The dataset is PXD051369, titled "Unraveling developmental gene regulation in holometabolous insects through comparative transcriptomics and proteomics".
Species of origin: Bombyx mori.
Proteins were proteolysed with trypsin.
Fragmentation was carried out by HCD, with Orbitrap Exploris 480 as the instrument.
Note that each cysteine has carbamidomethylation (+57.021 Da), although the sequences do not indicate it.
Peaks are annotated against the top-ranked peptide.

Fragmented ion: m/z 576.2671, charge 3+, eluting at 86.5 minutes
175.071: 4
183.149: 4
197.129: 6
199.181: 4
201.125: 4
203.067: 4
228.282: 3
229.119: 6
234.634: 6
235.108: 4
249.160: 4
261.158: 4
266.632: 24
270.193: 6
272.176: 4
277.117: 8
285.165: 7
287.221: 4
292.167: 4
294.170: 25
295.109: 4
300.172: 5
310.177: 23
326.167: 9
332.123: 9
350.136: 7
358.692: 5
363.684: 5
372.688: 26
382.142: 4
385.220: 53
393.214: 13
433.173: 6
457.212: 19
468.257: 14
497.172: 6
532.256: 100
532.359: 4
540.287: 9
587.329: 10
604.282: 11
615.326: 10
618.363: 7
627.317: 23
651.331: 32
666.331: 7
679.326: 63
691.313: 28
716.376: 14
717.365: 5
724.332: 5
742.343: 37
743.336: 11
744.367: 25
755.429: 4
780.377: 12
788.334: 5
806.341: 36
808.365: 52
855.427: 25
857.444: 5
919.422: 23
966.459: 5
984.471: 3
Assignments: int(DS-CO) at 175.071; int(LD-CO) at 201.125; int(DS) at 203.067; int(LD) at 229.119; int(SF) at 235.108; b_4 2+ at 266.632; b_2 at 270.193; int(FE) at 277.117; y_2-H2O at 292.167; int(M[Oxidation]F) at 295.109; y_2 at 310.177; int(DSF-H2O) at 332.123; int(DSF) at 350.136; int(SFM[Oxidation]) at 382.142; b_3 at 385.220; y_3-CH4SO at 393.214; y_3 at 457.212; b_4-CH4SO at 468.257; int(DSFM[Oxidation]) at 497.172; b_4 at 532.256; y_4-CH4SO at 540.287; y_4 at 604.282; b_5-CH4SO at 615.326; y_5-CH4SO at 627.317; a_5 at 651.331; b_5 at 679.326; y_5 at 691.313; y_6-CH4SO at 742.343; b_6-CH4SO at 744.367; a_6 at 780.377; y_6-H2O at 788.334; y_6 at 806.341; b_6 at 808.365; y_7-CH4SO at 855.427; y_7 at 919.422; y_8-CH4SO at 984.471
Peptide call: RLDM[Oxidation]FELDSFM[Oxidation]YK
Estimated confidence: 0.99
Could also be: none
PTMs: oxidation on M4 and oxidation on M11; Molecular formula: C77H115N17O24S2; Calculated monoisotopic mass: 1725.7742 Da; Mass error: +3.0 ppm; Backbone bonds with an ion: 10 of 12; Residues whose order the peaks leave open: R1-L2, Y12-K13